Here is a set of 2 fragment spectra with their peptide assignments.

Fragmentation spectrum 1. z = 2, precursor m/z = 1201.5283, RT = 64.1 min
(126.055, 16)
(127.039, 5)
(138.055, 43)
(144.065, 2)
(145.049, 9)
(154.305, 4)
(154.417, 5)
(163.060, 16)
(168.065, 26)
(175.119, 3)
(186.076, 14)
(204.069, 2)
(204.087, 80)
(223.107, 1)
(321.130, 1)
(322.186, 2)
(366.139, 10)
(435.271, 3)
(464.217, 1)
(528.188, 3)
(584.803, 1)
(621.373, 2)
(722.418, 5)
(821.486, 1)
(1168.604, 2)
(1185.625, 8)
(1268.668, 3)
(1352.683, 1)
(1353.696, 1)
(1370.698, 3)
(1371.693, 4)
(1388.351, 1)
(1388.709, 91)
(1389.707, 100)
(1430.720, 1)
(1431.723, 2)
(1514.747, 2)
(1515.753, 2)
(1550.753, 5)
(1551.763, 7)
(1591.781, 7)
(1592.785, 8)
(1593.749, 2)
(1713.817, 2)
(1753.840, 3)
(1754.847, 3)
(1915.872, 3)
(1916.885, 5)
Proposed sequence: SYN[Glycan:HexNAc2Hex5]VTSVLFR
Certainty: 90%
Other possibilities: none
Fragment annotation: HexNAc fragment = 138.055, HexNAc fragment = 144.065, HexNAc-2H2O = 168.065, y1 = 175.119, HexNAc-H2O = 186.076, HexNAc = 204.087, a2 = 223.107, y2 = 322.186, HexHexNAc = 366.139, y3 = 435.271, b4 = 464.217, Hex2HexNAc = 528.188, y5 = 621.373, y6 = 722.418, y7 = 821.486, Y0 = 1185.625, Y1 = 1388.709, Y1 isotope = 1389.707, Y2 = 1591.781, Y2 isotope = 1592.785, Y3 = 1753.840, Y3 isotope = 1754.847, Y4 = 1915.872, Y4 isotope = 1916.885

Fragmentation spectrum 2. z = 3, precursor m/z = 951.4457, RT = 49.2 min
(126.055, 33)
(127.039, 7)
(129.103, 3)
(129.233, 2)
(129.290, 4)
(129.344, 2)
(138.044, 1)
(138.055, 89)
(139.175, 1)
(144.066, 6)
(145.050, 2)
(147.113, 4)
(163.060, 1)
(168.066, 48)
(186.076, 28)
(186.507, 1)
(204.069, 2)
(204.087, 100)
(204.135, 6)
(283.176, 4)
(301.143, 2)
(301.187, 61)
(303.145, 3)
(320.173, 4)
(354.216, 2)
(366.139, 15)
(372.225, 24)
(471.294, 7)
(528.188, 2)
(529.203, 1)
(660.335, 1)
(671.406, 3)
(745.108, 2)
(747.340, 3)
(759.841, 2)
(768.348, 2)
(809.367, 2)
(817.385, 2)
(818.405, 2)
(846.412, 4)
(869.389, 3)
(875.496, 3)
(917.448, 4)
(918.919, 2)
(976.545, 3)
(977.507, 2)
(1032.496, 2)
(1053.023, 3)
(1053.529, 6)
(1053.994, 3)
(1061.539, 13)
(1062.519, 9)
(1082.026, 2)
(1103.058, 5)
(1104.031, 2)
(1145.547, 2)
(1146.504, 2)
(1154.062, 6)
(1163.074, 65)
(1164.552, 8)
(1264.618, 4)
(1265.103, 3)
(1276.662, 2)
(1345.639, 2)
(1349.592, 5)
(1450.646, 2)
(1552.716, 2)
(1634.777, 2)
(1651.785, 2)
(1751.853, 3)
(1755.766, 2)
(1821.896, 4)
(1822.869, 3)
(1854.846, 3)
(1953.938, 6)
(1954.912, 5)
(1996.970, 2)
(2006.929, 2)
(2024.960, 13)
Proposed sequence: YRPENSVAN[Glycan:HexNAc2Hex2]DTGFTVVAPGK
Certainty: 90%
Other possibilities: none
Fragment annotation: y1-H2O = 129.103, HexNAc fragment = 138.055, HexNAc fragment = 144.066, y1 = 147.113, HexNAc-2H2O = 168.066, HexNAc-H2O = 186.076, HexNAc = 204.087, y2 = 204.135, y3-H2O = 283.176, y3 = 301.187, b2-NH3 = 303.145, b2 = 320.173, y4-H2O = 354.216, HexHexNAc = 366.139, y4 = 372.225, y5 = 471.294, Hex2HexNAc = 528.188, y7 = 671.406, b6 = 747.340, b14-NH3^2+ = 768.348, b15-H2O^2+ = 817.385, b7 = 846.412, y9 = 875.496, b8 = 917.448, y10 = 976.545, Y0^2+ = 1061.539, b10 = 1146.504, Y1^2+ = 1163.074, Y2^2+ = 1264.618, y13 = 1276.662, Y3^2+ = 1345.639, b14 = 1552.716, b15 = 1651.785, b17 = 1821.896

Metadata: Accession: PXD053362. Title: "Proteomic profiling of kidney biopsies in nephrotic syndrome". Organism(s): Homo sapiens. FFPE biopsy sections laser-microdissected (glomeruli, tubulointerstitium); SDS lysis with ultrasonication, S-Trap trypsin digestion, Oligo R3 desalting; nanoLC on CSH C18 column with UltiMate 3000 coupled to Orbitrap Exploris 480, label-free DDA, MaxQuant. Experimental condition: material: laser-microdissected kidney biopsy tissue (FFPE); clinical group: idiopathic nephrotic syndrome. Peptides were generated by digestion with trypsin. Fragmentation: HCD; instrument: Orbitrap Exploris 480.